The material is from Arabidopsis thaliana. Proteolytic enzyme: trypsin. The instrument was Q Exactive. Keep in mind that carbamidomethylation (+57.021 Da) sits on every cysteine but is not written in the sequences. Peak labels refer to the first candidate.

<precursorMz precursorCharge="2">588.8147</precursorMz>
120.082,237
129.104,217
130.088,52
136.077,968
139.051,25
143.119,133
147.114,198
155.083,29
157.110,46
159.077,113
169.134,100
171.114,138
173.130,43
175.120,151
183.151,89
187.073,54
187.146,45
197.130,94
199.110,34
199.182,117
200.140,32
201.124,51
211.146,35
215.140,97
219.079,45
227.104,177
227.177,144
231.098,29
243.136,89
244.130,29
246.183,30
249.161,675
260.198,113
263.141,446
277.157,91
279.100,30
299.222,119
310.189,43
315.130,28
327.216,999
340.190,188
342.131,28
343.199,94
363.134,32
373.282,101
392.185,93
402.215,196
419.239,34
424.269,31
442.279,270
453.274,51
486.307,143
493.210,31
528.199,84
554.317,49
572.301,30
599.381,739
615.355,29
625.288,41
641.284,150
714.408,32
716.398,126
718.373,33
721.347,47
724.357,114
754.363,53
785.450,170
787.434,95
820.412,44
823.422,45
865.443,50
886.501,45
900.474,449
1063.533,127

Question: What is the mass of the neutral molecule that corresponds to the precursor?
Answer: Result 1175.615 Da; calc: (m/z − 1.00728) × 2.

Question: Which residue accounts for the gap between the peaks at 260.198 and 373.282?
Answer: A residue mass of 113.084, that of leucine or isoleucine (L/I), matches the observed gap of 113.084.

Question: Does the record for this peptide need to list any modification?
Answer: No, none to report.

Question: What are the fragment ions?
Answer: 147.114 is y1 | 260.198 is y2 | 373.282 is y3 | 599.381 is y5 | 714.408 is y6 | 785.450 is y7 | 900.474 is y8 | 1063.533 is y9 | 277.157 is b2 | 392.185 is b3 | 129.104 is y1-H2O | 130.088 is y1-NH3 | 249.161 is a2 | 340.190 is PEL internal | 342.131 is DPE internal | 453.274 is PELL internal | 136.077 is imm(Y)

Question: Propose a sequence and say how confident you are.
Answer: LYDADPELLK 99%

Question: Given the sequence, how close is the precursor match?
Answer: The expected m/z is 588.8110, making the error +6.3 ppm.